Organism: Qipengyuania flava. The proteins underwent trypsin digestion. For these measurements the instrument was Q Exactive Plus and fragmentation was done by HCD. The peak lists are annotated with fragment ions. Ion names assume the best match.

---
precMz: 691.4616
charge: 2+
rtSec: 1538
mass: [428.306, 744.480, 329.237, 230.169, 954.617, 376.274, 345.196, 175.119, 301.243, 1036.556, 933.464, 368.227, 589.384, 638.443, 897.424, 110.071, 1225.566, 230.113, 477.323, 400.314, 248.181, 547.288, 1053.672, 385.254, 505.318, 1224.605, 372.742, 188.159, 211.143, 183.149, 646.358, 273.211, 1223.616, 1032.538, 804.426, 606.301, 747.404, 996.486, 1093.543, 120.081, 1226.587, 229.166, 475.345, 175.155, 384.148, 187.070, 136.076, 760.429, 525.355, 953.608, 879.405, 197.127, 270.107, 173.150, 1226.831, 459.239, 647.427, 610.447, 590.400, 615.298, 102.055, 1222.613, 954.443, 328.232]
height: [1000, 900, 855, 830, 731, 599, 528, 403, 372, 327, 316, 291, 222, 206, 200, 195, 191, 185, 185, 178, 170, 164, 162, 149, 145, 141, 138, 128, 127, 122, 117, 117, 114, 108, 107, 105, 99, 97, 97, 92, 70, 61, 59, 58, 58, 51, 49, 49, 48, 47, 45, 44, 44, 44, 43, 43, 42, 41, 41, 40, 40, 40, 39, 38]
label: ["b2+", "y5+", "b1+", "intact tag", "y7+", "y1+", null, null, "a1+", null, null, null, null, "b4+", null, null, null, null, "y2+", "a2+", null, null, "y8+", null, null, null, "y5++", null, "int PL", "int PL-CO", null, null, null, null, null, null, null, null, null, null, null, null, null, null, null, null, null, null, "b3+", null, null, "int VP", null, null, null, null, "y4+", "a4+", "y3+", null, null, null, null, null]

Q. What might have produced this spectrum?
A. [TMT6plex]-VVPLPGLTK[TMT6plex] (confidence 0.99)

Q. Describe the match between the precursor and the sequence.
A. Since the calculated m/z is 691.4628, the error works out to -1.7 ppm.

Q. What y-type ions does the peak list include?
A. y1, y2, y3, y4, y5, y7 and y8.

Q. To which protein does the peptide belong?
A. DNA 3'-5' helicase (addA, A0A5P6NBZ6), residues 829 to 837.